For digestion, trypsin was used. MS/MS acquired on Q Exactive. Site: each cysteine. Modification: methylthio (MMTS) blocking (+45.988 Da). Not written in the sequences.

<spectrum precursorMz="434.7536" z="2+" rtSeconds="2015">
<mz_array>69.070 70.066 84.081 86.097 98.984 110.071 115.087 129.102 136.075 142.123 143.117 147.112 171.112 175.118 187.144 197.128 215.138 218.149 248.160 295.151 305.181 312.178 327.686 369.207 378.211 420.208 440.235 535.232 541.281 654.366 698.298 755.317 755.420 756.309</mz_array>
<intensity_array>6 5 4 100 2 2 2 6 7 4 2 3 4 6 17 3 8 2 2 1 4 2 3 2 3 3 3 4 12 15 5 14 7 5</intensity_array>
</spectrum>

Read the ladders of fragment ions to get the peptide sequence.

The precursor has m/z 434.7536 and charge 2+, which gives a neutral mass of 867.493 Da.

y-ion ladder, read starting at the C-terminus, from H2O plus a proton (19.018):
y1 175.118: +156.100 = R
y2 312.178: +137.060 = H
y3 440.235: +128.057 = Q
y4 541.281: +101.046 = T
y5 654.366: +113.085 = L/I
y6 755.420: +101.054 = T
Subtract the last y ion from the whole peptide (MH+): 113.08 = L/I

Match: ITLTQHR, calculated mass 867.493 Da. The masses do not tell L from I, so that choice is not read from the ladders.

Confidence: secure, 99%
Matched peaks:
  86.097 immonium L/I
  187.144 a2
  654.366 y5
  541.281 y4
  215.138 b2
  755.420 y6
  175.118 y1
  378.211 y6^2
  440.235 y3
  197.128 b2-18
  327.686 y5^2
  312.178 y2
  110.071 immonium H
  369.207 y6-18^2
  295.151 y2-17
Further peaks fit a co-eluting peptide: IGYDDSAK (2+, m/z 434.71): y1 147.112, b2 171.112, y2 218.149, y3 305.181, y4 420.208, y5 535.232, y6 698.298, y7 755.317